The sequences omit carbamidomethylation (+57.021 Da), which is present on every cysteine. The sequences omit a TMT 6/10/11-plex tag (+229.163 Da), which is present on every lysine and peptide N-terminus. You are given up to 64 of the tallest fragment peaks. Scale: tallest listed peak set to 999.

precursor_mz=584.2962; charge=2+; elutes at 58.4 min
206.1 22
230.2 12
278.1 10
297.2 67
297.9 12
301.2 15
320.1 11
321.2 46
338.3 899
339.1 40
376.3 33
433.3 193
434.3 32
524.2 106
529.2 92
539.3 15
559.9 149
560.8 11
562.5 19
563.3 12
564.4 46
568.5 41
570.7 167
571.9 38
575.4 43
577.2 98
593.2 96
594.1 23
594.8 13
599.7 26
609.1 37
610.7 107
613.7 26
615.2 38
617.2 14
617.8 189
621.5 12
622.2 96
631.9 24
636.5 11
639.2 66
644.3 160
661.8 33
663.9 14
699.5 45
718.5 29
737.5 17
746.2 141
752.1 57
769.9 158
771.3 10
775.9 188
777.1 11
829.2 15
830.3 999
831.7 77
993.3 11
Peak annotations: [(338.3, "y2+ +YR"), (524.2, "y4+ +AD"), (639.2, "y5+ +D"), (529.2, "b3+ +ALD"), (644.3, "b4+ +D"), (830.3, "b6+ +AD"), (321.2, "y2-NH3+"), (622.2, "y5-NH3+"), (575.4, "p-H2O++")]
Peptide matches: {"ALDDADYR": "high"}
Modifications: only the fixed ones
Formula: C47[13C]4H79N12[15N]O18
Error: +0.7 ppm
Explained intensity: 50%
Bond coverage: 3 of 7
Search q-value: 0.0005
Measured neutral mass: 1166.578 Da

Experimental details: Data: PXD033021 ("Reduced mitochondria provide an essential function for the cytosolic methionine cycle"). The analysed material came from Paratrimastix pyriformis. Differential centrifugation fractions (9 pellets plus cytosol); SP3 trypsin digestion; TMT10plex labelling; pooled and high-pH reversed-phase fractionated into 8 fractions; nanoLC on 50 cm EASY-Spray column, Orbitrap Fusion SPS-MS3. Recorded for this sample: material: cells; tmt channels: differential centrifugation subcellular fractions (LOPIT). Proteins were cut into peptides with trypsin. Peptides were fragmented with CID and the spectra were recorded on Orbitrap Fusion. Low-resolution MS/MS; allow 0.5 m/z on fragment masses.